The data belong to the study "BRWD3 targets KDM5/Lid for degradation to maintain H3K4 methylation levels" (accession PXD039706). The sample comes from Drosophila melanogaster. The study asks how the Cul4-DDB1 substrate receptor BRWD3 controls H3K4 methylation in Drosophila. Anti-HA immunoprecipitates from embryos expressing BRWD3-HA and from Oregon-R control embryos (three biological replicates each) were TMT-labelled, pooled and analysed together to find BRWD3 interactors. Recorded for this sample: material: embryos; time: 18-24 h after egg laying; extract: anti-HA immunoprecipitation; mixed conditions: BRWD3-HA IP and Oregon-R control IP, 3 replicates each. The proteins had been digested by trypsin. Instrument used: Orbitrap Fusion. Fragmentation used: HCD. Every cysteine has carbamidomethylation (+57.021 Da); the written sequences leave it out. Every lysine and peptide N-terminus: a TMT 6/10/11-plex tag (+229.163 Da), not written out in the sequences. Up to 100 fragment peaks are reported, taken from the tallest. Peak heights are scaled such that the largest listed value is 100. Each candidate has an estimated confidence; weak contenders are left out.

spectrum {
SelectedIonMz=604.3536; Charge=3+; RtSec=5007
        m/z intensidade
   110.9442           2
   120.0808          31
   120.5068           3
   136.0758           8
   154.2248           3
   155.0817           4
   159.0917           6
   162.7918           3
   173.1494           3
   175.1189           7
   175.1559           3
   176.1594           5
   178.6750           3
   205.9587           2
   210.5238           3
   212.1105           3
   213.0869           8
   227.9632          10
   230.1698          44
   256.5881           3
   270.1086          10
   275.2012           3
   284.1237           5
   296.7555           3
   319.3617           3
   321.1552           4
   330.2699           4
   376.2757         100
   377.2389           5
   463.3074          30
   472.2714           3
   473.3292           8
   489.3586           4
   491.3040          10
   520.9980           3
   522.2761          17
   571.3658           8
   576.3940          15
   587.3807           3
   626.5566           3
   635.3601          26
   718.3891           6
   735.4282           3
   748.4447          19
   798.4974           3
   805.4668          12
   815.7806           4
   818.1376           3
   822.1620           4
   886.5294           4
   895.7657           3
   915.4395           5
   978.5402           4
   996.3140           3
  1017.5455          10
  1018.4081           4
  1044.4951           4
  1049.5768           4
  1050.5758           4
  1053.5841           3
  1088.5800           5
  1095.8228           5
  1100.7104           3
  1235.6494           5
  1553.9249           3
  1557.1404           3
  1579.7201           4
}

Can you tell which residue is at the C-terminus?
Lysine (K).

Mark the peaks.
120.08 (Imm-F), 136.08 (Imm-Y), 155.08 (internal-GP), 213.09 (internal-PD), 230.17 (whole tag), 270.11 (internal-GPD), 284.12 (internal-PDA), 376.28 (y1+), 463.31 (y2+), 522.28 (b2+), 576.39 (y3+), 635.36 (b3+), 748.44 (b4+), 805.47 (b5+), 1017.55 (b7+), 1088.58 (b8+), 1235.65 (b9+)

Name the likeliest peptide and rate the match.
YELIGPDAFISK
Estimated confidence: 0.90
Alternative assignments: none

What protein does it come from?
Uncharacterized protein, isoform C (Dmel\CG30122, E1JGL8), residues 736 to 747 (other genes whose proteins hold it: 4).

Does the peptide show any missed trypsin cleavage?
Missed sites: 0.

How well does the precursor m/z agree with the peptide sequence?
Error in ppm: +5.9 (calculated m/z 604.3500).

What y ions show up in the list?
y1, y2 and y3.